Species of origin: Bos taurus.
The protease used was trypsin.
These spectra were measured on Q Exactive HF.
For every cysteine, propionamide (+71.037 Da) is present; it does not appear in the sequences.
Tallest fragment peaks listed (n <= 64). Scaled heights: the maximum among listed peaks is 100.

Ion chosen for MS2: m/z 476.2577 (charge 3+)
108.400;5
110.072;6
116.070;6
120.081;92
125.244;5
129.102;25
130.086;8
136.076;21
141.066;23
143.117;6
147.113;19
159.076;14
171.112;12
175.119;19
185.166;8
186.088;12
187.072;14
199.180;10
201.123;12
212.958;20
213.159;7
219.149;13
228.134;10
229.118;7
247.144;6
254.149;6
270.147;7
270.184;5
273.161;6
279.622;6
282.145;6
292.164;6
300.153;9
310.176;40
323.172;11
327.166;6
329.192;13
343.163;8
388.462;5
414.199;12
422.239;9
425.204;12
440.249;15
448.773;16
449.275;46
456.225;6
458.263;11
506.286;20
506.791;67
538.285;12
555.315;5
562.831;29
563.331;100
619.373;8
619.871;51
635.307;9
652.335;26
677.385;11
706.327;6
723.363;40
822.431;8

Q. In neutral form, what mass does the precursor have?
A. Taking the proton mass 1.00728 off the m/z and then multiplying by 3 gives 1425.751 Da.

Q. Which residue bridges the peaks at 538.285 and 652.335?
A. Subtraction gives 114.050, which matches the residue mass of asparagine (N) (114.043).

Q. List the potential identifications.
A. LGSTVFVANLDYK (confidence 99%)

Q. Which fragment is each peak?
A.
120.081 F immonium
129.102 y1-18
130.086 y1-17
136.076 Y immonium
143.117 a2
147.113 y1
171.112 b2
292.164 y2-18
310.176 y2
343.163 internal NLD
414.199 internal ANLD
425.204 y3
440.249 b5-18
458.263 b5
538.285 y4
635.307 y5-17
652.335 y5
706.327 y6-17
723.363 y6
822.431 y7

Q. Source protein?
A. Heterogeneous nuclear ribonucleoprotein M (HNRNPM, A0A3Q1MJD5), residues 202 to 214 (not unique: other genes encoding it, 1).